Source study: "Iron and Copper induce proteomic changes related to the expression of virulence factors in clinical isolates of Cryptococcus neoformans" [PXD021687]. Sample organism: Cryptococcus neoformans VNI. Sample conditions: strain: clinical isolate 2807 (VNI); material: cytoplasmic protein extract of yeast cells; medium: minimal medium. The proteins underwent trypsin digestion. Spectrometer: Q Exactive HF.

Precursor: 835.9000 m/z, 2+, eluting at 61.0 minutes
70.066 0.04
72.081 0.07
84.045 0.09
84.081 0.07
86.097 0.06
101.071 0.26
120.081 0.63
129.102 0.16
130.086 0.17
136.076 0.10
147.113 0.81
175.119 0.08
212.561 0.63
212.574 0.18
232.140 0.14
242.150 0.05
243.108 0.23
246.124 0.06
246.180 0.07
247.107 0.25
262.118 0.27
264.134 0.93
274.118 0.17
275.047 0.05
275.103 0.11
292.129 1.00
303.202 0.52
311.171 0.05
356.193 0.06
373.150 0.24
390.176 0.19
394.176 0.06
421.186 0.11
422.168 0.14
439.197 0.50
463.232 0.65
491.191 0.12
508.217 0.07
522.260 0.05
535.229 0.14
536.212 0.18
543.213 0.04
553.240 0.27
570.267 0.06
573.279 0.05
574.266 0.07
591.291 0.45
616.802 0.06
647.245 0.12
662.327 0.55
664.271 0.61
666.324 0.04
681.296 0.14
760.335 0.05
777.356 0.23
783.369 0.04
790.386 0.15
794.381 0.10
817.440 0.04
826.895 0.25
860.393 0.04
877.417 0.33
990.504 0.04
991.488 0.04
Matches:
1. QYFNQLSQAQC(cam)GVK, near certain
PTMs: carbamidomethylation on C11
Elemental formula: C72H111N21O23S
Theoretical neutral mass: 1669.7882 Da
Mass error: -1.7 ppm
Matched intensity: 82%
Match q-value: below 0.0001
Species: Cryptococcus neoformans
Observed mass: 1669.785 Da
Labelled peaks:
  147.113 y1
  246.180 y2
  303.202 y3
  463.232 y4
  591.291 y5
  662.327 y6
  790.386 y7
  877.417 y8
  990.504 y9
  616.802 y11++
  292.129 b2
  439.197 b3
  553.240 b4
  681.296 b5
  794.381 b6
  129.102 y1-H2O
  130.086 y1-NH3
  574.266 y5-NH3
  860.393 y8-NH3
  274.118 b2-H2O
  275.103 b2-NH3
  421.186 b3-H2O
  422.168 b3-NH3
  535.229 b4-H2O
  536.212 b4-NH3
  664.271 b5-NH3
  777.356 b6-NH3
  101.071 a1
  264.134 a2
  826.895 p-H2O++
  242.150 QL internal
  243.108 NQ internal
  262.118 FN internal
  356.193 NQL internal
  390.176 FNQ internal
  72.081 imm. V
  84.045 imm. Q-NH3
  84.081 imm. K-NH3
  86.097 imm. L/I
  120.081 imm. F
  136.076 imm. Y